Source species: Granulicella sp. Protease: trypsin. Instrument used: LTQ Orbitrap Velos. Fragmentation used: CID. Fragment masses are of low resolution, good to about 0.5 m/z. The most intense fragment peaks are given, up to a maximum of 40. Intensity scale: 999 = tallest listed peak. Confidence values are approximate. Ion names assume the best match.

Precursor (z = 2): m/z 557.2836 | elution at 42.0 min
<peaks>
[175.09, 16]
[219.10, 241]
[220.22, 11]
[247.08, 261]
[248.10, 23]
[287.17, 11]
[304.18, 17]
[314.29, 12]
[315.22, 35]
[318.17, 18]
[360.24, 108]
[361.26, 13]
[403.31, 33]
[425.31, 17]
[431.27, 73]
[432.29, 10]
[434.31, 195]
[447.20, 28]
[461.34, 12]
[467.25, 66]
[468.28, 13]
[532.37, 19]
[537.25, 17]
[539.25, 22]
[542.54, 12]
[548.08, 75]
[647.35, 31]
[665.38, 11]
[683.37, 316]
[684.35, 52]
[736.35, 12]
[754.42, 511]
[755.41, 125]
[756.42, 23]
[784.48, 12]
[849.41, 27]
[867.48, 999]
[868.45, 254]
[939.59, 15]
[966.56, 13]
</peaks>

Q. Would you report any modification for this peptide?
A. No modifications to list.

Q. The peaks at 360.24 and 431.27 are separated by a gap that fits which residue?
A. The residue matching the gap of 71.03 is alanine (A), residue mass 71.04.

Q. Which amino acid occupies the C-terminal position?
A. It is arginine (R).

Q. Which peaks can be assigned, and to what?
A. 175.09 [y1], 304.18 [y2], 467.25 [y3], 683.37 [y5], 754.42 [y6], 867.48 [y7], 434.31 [y7^2], 247.08 [b2], 360.24 [b3], 431.27 [b4], 647.35 [b6], 849.41 [y7-H2O], 219.10 [a2], 403.31 [a4], 361.26 [b3+i], 432.29 [b4+i], 468.28 [y3+i], 684.35 [y5+i], 755.41 [y6+i], 868.45 [y7+i]

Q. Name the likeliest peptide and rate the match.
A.
  FVIAESYER 0.99

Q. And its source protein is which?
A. Aconitate hydratase A (HDF16_003091, A0A7W7ZEM4, Granulicella aggregans), residues 851 to 859; it is shared, with other genes numbering 1.